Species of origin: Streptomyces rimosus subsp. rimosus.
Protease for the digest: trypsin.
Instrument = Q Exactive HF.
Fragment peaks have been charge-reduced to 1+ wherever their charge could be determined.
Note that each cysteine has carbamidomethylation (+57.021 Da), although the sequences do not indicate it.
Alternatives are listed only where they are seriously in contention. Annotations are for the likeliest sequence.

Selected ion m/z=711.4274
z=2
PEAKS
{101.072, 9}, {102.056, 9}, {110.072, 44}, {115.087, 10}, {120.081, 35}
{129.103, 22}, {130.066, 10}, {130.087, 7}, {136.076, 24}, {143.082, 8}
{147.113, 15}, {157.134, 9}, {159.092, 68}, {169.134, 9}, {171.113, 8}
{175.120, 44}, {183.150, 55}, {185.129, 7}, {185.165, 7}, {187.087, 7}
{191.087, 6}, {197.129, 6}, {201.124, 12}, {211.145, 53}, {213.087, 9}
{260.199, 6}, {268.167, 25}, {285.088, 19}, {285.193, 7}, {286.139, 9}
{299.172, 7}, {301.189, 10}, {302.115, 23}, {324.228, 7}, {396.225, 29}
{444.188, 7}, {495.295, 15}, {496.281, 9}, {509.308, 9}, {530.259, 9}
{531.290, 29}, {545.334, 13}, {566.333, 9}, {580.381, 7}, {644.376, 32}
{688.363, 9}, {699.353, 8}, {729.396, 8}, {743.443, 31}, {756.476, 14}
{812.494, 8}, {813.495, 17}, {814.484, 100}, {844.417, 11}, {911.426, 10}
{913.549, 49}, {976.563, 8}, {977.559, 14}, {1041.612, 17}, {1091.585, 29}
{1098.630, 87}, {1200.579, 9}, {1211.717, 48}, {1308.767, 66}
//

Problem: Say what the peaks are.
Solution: 175.120 y1, 531.290 y5, 644.376 y6, 743.443 y7, 814.484 y8, 913.549 y9, 1041.612 y10, 1098.630 y11, 1211.717 y12, 1308.767 y13, 211.145 b2, 324.228 b3, 509.308 b5, 183.150 a2, 157.134 int AL-CO, 171.113 int LG, 185.129 int AL, 268.167 int PLG, 299.172 int LGQ, 396.225 int PLGQ, 495.295 int PLGQV, 566.333 int PLGQVA, 101.072 immonium Q

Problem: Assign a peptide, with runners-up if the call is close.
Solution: IPLGQVAVLGALDR - 99%

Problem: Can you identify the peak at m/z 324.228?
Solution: Peak at m/z 324.228, assigned b3: the first 3 residues (IPL), charge 1+.

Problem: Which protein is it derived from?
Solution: MarR family protein (SRIMR7_01255, A0ABY3YTX1), residues 30 to 43.

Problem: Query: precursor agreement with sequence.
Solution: The calculated m/z equals 711.4274; accordingly, the error equals 0.0 ppm.